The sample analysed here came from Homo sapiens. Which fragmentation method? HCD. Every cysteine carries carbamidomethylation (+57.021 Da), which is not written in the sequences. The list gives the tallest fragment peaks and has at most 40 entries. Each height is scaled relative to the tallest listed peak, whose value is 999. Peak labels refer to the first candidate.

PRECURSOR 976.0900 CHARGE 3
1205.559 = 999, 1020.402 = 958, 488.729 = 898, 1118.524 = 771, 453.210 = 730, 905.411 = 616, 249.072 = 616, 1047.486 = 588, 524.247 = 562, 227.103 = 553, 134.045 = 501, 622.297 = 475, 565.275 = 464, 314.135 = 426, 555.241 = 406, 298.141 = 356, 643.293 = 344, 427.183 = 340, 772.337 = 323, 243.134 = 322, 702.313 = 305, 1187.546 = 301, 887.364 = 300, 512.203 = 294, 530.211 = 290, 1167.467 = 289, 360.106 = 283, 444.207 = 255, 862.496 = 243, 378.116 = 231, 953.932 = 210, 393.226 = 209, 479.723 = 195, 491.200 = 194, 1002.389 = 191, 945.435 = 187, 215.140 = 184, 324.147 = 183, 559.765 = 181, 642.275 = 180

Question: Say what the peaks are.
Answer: 134.045 y1 +D; 249.072 y2 +D; 378.116 y3 +E; 491.200 y4 +L; 1020.402 y9; 1167.467 y10 +F; 393.226 b4; 565.275 b6 +GD; 622.297 b7 +G; 905.411 b10 +PGE; 453.210 b10(2+); 488.729 b11(2+) +A; 1047.486 b12 +A; 524.247 b12(2+); 1118.524 b13 +A; 559.765 b13(2+); 1205.559 b14 +S; 953.932 b20(2+); 360.106 y3-H2O; 1002.389 y9-H2O; 444.207 b10-H2O(2+); 479.723 b11-H2O(2+); 1187.546 b14-H2O; 215.140 int(EL-CO); 227.103 int(PE); 243.134 int(EL); 298.141 int(PEA); 314.135 int(SPE); 427.183 int(PEAE); 530.211 int(PESSE); 555.241 int(PEAEQ); 643.293 int(PESSEL); 702.313 int(PEAEQF)

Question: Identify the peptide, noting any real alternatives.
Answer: HALAGDGPGEAAASPEAEQFPESSELEDD
Match confidence: 99%

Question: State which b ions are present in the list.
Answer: b4, b6, b7, b10, b11, b12, b13, b14 and b20.

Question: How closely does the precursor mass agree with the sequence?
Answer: Calculated m/z 976.0881 implies an error of +2.0 ppm.

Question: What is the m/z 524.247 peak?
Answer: Peak at m/z 524.247, assigned b12(2+): the first 12 residues (HALAGDGPGEAA), charge 2+.